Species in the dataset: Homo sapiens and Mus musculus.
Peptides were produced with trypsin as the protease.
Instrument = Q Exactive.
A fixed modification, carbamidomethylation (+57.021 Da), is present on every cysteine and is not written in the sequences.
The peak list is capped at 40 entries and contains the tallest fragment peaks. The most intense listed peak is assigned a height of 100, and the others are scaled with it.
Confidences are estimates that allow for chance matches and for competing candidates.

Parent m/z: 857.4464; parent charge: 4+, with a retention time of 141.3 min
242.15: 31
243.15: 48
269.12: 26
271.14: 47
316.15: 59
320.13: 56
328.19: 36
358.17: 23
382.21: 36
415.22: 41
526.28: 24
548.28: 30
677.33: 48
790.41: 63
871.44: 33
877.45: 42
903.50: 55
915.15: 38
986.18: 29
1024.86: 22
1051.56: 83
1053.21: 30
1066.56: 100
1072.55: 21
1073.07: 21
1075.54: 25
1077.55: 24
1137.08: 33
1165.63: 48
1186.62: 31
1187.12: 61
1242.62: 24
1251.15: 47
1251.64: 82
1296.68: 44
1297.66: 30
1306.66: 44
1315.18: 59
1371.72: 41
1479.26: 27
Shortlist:
- AGAASLDVIQEVEYVKEEAKMVYLLECLQK: 99%
Elemental formula: C152H248N36O49S2
Theoretical neutral mass: 3425.7462 Da
Error: +3.0 ppm
Share of listed intensity explained: 67%
Bond coverage: 17 of 29
Neutral mass: 3425.756 Da
Residues the ladder does not order: A1-A4, D7-V8, Y14-K16, E17-K20, C27-K30
Peaks accounted for: 548.28 (y4), 677.33 (y5 +E), 790.41 (y6 +L), 903.50 (y7 +L), 1066.56 (y8 +Y), 1165.63 (y9 +V), 1296.68 (y10 +M), 877.45 (y14++), 1072.55 (y17++ +YVK), 1137.08 (y18++ +E), 1186.62 (y19++ +V), 1251.15 (y20++ +E), 1315.18 (y21++ +Q), 1371.72 (y22++ +I), 986.18 (y24+++ +DV), 271.14 (b4), 358.17 (b5 +S), 1242.62 (y20-NH3++), 1306.66 (y21-NH3++), 243.15 (a4), 242.15 (IQ internal), 316.15 (SLD internal), 328.19 (LDV internal), 415.22 (SLDV internal), 1187.12 (y19++ 13C)